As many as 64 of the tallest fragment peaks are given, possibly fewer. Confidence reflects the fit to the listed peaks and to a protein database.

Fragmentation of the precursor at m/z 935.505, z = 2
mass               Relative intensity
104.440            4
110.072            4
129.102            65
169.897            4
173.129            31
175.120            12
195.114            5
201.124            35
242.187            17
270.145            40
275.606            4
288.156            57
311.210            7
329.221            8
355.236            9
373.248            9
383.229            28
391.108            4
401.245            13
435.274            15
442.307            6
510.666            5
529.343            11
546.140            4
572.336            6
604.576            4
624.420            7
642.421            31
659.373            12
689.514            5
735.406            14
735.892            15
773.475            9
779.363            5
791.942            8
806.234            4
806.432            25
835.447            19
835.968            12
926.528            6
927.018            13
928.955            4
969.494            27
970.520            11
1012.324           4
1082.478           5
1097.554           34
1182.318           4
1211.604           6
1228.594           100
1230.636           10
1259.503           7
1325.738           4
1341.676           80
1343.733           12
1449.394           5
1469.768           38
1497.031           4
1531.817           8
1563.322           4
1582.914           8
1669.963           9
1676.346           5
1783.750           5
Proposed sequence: SLSLKIMQYFSHFIR, probability 0.99
Formula: C88H136N22O21S; Monoisotopic mass: 1868.9971 Da; Stretches of unproven order: S1-L2, F13-I14
Peak assignments: y(9) 1228.594, y(10) 1341.676, b(3) 288.156, b(3)-18 270.145, y(11) 1469.768, b(2) 201.124, y(8) 1097.554, a(2) 173.129, b(6) 642.421, b(4)-18 383.229, y(7) 969.494, y(6) 806.432, y(13)^2+ 835.447, internal LK 242.187, y(3) 435.274, b(4) 401.245, y(5) 659.373, y(1) 175.120, b(5) 529.343, a(4) 373.248, internal SLK 329.221, y(12)^2+ 791.942, internal SLK-18 311.210, b(6)-18 624.420, y(4) 572.336, imm H 110.072

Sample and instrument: Organism: Homo sapiens. For digestion, trypsin was used. Fragmentation used: HCD.